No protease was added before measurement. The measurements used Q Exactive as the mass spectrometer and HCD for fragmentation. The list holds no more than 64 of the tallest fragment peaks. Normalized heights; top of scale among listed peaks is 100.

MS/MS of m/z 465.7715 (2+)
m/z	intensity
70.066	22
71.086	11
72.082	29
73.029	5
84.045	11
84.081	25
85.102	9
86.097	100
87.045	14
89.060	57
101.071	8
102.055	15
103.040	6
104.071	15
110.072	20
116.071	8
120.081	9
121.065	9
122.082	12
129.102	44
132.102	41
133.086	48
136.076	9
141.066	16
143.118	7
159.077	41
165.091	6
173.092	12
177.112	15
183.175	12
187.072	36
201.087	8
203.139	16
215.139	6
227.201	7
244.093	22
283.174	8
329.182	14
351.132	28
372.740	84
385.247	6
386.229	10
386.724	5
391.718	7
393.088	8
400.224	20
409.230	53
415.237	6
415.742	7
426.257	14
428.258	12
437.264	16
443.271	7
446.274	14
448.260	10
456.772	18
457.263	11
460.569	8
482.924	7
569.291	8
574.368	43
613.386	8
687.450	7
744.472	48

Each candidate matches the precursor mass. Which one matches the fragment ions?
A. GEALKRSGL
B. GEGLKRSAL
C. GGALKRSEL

B, i.e. GEGLKRSAL. How many b and y ions does each candidate match? 6 for A, 11 for B and 3 for C.

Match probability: 99%
Fragment ions:
| m/z | ion |
|---|---|
| 84.045 | immonium E-H2O |
| 84.081 | immonium K-NH3 |
| 86.097 | immonium L/I |
| 102.055 | immonium E |
| 132.102 | y1 |
| 159.077 | a2 |
| 187.072 | b2 |
| 203.139 | y2 |
| 244.093 | b3 |
| 372.740 | y7++ |
| 400.224 | b8++ |
| 428.258 | y4-H2O |
| 437.264 | y8++ |
| 443.271 | internal KRSA |
| 446.274 | y4 |
| 456.772 | p-H2O++ |
| 457.263 | p-NH3++ |
| 574.368 | y5 |
| 687.450 | y6 |
| 744.472 | y7 |